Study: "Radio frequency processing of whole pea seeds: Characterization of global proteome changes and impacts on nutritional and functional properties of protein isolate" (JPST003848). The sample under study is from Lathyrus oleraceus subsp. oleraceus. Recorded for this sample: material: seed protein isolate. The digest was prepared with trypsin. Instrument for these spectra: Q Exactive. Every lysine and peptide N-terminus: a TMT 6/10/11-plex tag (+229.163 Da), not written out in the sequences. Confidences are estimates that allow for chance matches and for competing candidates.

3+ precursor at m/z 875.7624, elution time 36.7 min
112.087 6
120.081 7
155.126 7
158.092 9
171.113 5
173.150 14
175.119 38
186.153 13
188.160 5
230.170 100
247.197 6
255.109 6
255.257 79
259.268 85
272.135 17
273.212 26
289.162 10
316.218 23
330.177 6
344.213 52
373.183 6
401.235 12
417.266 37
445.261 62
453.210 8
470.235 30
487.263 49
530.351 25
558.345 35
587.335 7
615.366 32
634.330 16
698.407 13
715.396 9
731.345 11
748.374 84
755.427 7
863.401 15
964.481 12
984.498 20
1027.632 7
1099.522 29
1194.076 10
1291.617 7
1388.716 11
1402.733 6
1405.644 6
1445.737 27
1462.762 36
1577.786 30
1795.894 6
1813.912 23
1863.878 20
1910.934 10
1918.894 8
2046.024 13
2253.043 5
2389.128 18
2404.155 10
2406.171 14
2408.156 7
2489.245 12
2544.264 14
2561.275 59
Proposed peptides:
1. NTLGM[+15.9949]GNDDQNKDNFPTNR 99%
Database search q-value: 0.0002 | Species: Pisum sativum | Measured neutral mass: 2624.265 Da | Order not shown by the fragments: G6-D8, Q10-K12, P16-T17
Fragment ions:
- tag ion, 230.170
- y6, 748.374
- b2, 445.261
- b1, 344.213
- y4, 487.263
- y1, 175.119
- a2, 417.266
- y10, 1462.762
- b3, 558.345
- b4, 615.366
- y11, 1577.786
- y4-NH3, 470.235
- b9-CH4SO, 1099.522
- y10-NH3, 1445.737
- a3, 530.351
- b13-CH4SO, 1813.912
- a1, 316.218
- y14, 1863.878
- b8-CH4SO, 984.498
- y2-NH3, 272.135
- y5, 634.330
- y7, 863.401
- b5-CH4SO, 698.407
- y6-NH3, 731.345
- y2, 289.162
- y1-NH3, 158.092
- internal DQNK, 715.396
- imm. F, 120.081
- b6-CH4SO, 755.427
- internal NKD, 587.335
- imm. R-NH3, 112.087
- y3-NH3, 373.183
- internal LG, 171.113